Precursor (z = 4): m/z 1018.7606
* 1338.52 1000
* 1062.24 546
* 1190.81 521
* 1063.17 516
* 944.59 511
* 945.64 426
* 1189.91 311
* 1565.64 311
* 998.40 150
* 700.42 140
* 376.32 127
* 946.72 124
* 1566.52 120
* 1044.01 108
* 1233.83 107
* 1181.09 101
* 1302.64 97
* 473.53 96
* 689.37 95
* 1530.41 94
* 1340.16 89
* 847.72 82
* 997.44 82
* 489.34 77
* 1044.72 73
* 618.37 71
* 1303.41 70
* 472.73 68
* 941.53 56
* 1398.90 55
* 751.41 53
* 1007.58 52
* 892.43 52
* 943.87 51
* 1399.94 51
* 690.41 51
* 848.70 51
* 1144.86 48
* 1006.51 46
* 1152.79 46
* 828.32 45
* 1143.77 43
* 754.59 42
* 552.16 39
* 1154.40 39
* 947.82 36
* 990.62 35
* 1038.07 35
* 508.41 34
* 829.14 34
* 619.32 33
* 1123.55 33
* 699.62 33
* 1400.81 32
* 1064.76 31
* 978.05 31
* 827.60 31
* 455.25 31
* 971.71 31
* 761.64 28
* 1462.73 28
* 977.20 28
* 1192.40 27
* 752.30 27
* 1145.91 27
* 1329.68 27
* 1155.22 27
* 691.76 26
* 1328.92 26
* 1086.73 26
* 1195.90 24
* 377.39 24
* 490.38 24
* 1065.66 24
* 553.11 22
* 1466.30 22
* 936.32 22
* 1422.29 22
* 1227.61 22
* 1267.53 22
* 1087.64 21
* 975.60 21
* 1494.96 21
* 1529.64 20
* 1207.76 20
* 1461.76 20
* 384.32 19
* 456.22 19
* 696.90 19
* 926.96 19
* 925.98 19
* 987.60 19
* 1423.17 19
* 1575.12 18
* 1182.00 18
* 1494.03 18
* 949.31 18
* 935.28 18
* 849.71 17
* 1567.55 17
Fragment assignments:
y1 376.32
y1 iso1 377.39
y2 489.34
y2 iso1 490.38
y3 618.37
y3 iso1 619.32
y4 689.37
y4 iso1 690.41
b3-H2O 827.60
y6 or y17²⁺ 847.72
y7 944.59
y20²⁺ 975.60
b13²⁺ 997.44
b14²⁺ 1062.24
y9 1086.73
y10 1143.77
b17²⁺ 1189.91
y13 1398.90
y13 iso1 1399.94
y28²⁺ 1462.73
Putative peptide: [+229.1629]-K[+229.1629]EESESEDDM[+15.9949]PELEPSAPGAAPASGAAPSAAELK[+229.1629]
Confidence: very high, 99%
Mods: a TMT 6/10/11-plex tag on the N-terminus, a TMT 6/10/11-plex tag on K1, oxidation on M10 and a TMT 6/10/11-plex tag on K34; Chemical formula: C164[13C]12H282N39[15N]3O65S; Monoisotopic mass: 4071.0087 Da; Precursor mass error: +1.1 ppm; Backbone bonds with an ion: 12 of 33; Protein's organism: Paratrimastix pyriformis; Neutral mass: 4071.013 Da

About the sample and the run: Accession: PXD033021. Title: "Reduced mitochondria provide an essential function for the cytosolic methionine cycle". The sample under study is from Paratrimastix pyriformis. Protease: trypsin. Instrument used: Orbitrap Fusion. Fragmentation used: CID. Low-resolution MS/MS; allow 0.5 m/z on fragment masses.